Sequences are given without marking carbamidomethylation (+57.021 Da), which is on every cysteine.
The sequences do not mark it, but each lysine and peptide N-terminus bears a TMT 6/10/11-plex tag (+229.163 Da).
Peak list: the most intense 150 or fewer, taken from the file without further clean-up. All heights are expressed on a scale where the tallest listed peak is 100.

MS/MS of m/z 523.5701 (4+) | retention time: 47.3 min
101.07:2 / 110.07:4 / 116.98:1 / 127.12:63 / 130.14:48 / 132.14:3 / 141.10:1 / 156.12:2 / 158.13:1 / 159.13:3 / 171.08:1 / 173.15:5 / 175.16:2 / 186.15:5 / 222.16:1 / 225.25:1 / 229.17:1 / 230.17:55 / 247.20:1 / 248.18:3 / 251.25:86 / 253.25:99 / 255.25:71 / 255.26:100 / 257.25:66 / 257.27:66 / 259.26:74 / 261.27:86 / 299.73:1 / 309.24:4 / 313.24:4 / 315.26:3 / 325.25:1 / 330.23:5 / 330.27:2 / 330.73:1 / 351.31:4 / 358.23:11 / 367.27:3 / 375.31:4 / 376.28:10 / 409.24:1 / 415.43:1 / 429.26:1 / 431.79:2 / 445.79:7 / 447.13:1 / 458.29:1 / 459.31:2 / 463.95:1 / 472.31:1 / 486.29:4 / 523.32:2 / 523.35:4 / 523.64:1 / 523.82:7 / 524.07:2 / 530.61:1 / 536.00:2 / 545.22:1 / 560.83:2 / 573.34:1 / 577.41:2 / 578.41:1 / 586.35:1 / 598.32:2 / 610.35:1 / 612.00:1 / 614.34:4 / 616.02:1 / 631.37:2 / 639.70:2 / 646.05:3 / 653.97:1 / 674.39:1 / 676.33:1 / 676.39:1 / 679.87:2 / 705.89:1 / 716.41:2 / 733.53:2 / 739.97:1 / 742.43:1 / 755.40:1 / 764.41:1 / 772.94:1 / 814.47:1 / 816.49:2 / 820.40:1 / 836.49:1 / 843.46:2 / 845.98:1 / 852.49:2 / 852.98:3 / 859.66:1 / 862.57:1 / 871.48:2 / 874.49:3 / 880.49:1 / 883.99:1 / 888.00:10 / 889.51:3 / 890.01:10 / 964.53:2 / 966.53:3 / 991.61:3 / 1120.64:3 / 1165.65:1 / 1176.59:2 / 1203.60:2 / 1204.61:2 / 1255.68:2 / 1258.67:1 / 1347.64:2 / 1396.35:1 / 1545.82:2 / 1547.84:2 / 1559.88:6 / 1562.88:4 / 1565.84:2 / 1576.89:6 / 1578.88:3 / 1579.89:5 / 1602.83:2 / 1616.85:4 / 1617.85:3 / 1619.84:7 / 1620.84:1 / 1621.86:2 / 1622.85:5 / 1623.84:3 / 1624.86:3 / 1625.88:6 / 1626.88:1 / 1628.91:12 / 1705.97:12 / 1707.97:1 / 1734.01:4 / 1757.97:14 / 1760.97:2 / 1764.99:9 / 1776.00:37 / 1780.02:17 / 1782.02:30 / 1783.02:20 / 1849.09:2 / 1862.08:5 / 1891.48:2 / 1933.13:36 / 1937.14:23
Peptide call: QQQKEEEKK (very likely, 90%)
Mods: only the fixed ones | Elemental formula: C80[13C]16H163N19[15N]4O27 | Monoisotopic mass: 2090.2507 Da | Share of listed intensity explained: 17% | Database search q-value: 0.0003 | Organism: Mytilus galloprovincialis
Marked peaks:
101.07 → Q immonium
127.12 → reporter ion
130.14 → reporter ion
230.17 → whole tag
330.23 → a1
358.23 → b1
367.27 → y2^2+
376.28 → y1
431.79 → y3^2+
458.29 → a2
486.29 → b2
536.00 → y7^3+
560.83 → y5^2+
586.35 → a3
614.34 → b3
679.87 → b7^2+
733.53 → y2
862.57 → y3
991.61 → y4
1120.64 → y5
1734.01 → y8

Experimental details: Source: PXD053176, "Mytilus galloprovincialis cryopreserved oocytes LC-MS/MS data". Sample organism: Mytilus galloprovincialis. Protease used: trypsin. The mass spectrometer was LTQ Orbitrap Elite.